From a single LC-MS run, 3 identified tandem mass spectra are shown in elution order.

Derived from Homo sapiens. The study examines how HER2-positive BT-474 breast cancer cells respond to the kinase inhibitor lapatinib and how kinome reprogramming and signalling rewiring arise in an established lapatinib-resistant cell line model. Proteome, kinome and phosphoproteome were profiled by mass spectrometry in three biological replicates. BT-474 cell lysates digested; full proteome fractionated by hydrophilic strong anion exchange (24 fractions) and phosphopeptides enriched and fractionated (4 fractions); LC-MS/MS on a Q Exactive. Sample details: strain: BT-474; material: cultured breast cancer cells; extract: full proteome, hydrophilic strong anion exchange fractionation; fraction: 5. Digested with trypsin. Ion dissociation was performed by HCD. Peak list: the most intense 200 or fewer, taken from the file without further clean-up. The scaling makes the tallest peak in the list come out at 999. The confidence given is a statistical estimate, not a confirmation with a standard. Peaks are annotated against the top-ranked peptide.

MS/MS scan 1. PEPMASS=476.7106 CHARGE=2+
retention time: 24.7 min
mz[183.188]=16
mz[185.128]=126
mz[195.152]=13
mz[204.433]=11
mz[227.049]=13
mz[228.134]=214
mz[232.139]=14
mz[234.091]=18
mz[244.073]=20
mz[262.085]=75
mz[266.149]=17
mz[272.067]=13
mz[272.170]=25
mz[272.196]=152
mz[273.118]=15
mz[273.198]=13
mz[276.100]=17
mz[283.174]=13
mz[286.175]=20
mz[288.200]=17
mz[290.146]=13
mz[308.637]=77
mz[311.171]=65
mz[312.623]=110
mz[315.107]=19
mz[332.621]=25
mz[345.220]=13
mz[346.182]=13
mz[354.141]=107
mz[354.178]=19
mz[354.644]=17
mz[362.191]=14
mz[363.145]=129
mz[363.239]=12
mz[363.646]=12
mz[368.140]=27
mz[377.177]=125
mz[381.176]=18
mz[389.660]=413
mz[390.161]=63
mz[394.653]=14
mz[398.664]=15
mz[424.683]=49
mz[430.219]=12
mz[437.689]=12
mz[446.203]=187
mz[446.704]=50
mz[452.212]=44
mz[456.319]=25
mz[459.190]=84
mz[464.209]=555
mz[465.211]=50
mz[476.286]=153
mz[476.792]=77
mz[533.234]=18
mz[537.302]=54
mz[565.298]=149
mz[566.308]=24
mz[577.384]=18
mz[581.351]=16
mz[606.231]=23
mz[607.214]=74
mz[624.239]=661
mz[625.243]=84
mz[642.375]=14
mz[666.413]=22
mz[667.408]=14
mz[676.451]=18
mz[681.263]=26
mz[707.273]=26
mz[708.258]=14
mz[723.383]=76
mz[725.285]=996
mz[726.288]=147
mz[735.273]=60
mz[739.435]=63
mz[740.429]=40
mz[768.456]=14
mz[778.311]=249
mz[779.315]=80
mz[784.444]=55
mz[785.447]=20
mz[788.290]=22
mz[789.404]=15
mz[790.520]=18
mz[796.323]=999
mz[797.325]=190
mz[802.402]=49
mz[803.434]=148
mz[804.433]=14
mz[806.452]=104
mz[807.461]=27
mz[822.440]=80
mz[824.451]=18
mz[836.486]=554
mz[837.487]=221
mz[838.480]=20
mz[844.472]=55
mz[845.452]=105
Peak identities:
y2 +DR	290.146
y3 +S	377.177
y4 +S	464.209
y5 +C(cam)	624.239
y5^2	312.623
y6 +T	725.285
y6^2	363.145
y7 +A	796.323
y7^2	398.664
b2 +(carb)-LA	228.134
y2-NH3	273.118
y4-H2O	446.203
y5-H2O	606.231
y5-NH3	607.214
y6-H2O	707.273
y6-NH3	708.258
y6-H2O^2	354.141
y7-H2O^2	389.660
b3-H2O	311.171
int(TC(cam)-CO)	234.091
int(TC(cam)-H2O)	244.073
int(TC(cam))	262.085
y6-H2O^2+i	354.644
y6^2+i	363.646
y7-H2O^2+i	390.161
y4+i	465.211
y5+i	625.243
y6+i	726.288
y7+i	797.325
Call: (carb)-LATC(cam)SSDR
Probability correct: 99%
Could also be: nothing close

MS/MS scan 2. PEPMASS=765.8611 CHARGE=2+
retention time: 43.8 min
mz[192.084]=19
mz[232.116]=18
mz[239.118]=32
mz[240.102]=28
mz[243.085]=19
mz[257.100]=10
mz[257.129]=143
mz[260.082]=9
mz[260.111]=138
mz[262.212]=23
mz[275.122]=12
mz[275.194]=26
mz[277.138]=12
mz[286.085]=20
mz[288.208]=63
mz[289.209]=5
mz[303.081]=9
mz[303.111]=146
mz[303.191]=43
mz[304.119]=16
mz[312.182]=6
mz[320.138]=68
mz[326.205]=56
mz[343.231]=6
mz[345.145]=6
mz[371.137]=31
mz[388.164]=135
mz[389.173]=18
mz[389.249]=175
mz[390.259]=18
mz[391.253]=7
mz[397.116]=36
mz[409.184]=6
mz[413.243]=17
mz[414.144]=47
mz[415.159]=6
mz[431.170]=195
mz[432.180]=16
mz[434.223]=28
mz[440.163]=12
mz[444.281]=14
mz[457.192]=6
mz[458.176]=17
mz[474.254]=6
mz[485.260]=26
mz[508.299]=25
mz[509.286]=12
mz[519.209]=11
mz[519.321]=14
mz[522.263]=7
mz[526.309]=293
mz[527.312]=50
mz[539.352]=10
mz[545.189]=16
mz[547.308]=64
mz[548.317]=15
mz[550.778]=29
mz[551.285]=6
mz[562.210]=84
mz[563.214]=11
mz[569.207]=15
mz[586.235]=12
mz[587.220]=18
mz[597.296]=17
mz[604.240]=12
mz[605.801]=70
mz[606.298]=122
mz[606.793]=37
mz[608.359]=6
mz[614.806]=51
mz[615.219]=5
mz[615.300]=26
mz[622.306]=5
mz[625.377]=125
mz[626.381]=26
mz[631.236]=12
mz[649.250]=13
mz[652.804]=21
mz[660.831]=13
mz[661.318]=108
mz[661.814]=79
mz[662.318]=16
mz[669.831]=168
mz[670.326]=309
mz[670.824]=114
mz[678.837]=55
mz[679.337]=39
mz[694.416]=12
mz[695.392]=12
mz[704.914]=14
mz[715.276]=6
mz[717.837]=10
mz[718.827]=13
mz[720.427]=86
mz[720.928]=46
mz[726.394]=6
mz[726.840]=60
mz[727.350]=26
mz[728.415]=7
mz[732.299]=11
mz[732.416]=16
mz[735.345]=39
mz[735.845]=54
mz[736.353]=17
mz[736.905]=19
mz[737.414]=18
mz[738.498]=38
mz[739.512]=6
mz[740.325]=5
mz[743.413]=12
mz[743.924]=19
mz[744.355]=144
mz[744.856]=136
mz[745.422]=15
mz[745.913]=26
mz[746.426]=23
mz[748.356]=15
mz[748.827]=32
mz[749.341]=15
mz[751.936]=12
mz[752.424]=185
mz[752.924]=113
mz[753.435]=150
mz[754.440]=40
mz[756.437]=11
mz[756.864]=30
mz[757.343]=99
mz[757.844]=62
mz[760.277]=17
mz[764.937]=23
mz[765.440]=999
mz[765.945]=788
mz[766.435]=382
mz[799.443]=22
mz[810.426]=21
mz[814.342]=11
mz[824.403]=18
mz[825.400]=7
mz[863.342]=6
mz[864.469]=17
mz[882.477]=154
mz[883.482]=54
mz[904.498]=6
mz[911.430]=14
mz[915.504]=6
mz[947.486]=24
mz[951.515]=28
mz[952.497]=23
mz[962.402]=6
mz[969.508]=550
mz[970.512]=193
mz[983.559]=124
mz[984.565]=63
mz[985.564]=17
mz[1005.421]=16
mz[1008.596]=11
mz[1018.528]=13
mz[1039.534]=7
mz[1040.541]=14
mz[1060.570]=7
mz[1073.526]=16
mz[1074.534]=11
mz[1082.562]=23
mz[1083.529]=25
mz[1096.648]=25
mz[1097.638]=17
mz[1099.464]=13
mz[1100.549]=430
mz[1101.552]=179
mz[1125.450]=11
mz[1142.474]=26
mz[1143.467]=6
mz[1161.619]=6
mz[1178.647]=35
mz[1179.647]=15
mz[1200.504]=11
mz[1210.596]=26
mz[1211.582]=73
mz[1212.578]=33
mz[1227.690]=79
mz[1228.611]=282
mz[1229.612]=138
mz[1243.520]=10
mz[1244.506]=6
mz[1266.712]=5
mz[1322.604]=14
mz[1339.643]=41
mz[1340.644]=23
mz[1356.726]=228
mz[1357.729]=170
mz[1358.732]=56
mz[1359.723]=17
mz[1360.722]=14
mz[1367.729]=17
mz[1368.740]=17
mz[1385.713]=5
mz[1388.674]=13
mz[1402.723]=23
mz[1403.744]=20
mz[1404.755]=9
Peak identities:
y3 +TLR	389.249
y4 +H	526.309
y5 +V	625.377
y7 +EQ	882.477
y8 +S	969.508
y8^2	485.260
y9 +M	1100.549
y9^2	550.778
y10 +Q	1228.611
y10^2	614.806
y11^2 +Q	678.837
b2 +(carb)-MQ	303.111
b3 +Q	431.170
b4 +M	562.210
b9	1142.474
b10 +T	1243.520
y4-H2O	508.299
y4-NH3	509.286
y7-H2O	864.469
y9-NH3	1083.529
y10-H2O	1210.596
y10-NH3	1211.582
y10-H2O^2	605.801
y10-NH3^2	606.298
y11-NH3	1339.643
y11-H2O^2	669.831
y11-NH3^2	670.326
b2-NH3	286.085
b3-NH3	414.144
b4-NH3	545.189
b5-H2O	631.236
b6-H2O	760.277
b9-NH3	1125.450
parent-NH3^2	757.343
int(QQM)	388.164
y4+i	527.312
b4+i	563.214
y5+i	626.381
y11-NH3^2+i	670.824
y11^2+i	679.337
parent-NH3^2+i	757.844
y7+i	883.482
y8+i	970.512
y9+i	1101.552
y10-NH3+i	1212.578
y10+i	1229.612
y11-NH3+i	1340.644
Call: (carb)-MQQMSEQVHTLR
Probability correct: 99%
Could also be: nothing close

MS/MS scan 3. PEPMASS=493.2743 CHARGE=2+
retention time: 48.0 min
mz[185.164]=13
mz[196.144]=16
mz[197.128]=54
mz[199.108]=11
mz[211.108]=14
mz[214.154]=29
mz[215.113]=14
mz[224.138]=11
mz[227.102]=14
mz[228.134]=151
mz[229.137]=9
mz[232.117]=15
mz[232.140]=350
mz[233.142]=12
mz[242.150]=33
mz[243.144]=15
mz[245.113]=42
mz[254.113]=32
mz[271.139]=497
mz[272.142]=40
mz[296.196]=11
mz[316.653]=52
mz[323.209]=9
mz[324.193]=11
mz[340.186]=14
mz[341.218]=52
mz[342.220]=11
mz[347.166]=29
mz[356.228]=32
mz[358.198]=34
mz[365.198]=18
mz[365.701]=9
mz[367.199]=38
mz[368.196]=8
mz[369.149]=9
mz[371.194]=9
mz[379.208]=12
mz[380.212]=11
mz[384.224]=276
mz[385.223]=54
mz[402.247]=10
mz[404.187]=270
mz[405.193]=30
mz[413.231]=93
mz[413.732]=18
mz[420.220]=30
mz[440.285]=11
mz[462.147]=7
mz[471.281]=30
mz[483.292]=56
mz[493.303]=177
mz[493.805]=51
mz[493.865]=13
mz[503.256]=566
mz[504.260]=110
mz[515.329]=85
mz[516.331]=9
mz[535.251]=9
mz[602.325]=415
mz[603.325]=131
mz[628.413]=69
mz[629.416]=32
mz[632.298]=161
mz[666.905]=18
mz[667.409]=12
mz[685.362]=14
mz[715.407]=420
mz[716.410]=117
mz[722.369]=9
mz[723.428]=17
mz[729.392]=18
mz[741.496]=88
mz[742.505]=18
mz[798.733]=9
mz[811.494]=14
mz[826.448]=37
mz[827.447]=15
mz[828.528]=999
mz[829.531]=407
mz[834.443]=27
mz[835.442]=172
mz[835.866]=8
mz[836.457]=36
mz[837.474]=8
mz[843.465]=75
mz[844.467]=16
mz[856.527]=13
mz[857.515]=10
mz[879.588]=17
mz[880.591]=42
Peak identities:
y2 +GR	232.140
y3 +D	347.166
y4 +G	404.187
y5 +V	503.256
y6 +V	602.325
y7 +L	715.407
y8 +Q	843.465
b2 +(carb)-VQ	271.139
b3 +L	384.224
b4 +V	483.292
y2-NH3	215.113
y8-H2O^2	413.231
b2-NH3	254.113
b3-NH3	367.199
a2	243.144
a3	356.228
int(QL-CO)	214.154
int(QL)	242.150
int(QLV)	341.218
int(VVGD)	371.194
int(QLVV)	440.285
y2+i	233.142
b2+i	272.142
int(QLV)+i	342.220
b3+i	385.223
y4+i	405.193
y8-H2O^2+i	413.732
y5+i	504.260
y6+i	603.325
y7+i	716.410
y8+i	844.467
Call: (carb)-VQLVVGDGR
Probability correct: 99%
Could also be: nothing close